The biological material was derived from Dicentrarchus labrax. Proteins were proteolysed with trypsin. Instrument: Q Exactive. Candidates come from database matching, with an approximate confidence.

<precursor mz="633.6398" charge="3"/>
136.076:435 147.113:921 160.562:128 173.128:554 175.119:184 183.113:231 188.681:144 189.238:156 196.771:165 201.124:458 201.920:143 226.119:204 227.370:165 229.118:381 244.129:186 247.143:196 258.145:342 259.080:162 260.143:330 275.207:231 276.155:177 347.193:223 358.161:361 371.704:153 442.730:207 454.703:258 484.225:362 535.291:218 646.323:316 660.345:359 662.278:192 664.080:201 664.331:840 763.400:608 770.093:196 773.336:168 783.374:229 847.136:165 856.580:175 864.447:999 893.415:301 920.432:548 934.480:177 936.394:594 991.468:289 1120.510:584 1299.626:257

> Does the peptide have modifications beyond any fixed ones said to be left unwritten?
Negative.

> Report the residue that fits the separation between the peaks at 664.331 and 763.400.
Gap of 99.069 observed, consistent with residue mass 99.068 for valine (V).

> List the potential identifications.
IDEDKDGYVTVEEMKK
Probability correct: 0.99

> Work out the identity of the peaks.
imm(Y) 136.076; y(1)+ 147.113; a(2)+ 201.124; b(2)+ 229.118; internal DK 244.129; internal MK 260.143; y(2)+ 275.207; b(3)+ 358.161; y(4)+ 535.291; y(5)-H2O+ 646.323; y(5)+ 664.331; y(6)+ 763.400; b(7)+ 773.336; y(7)+ 864.447; y(15)++ 893.415; b(8)+ 936.394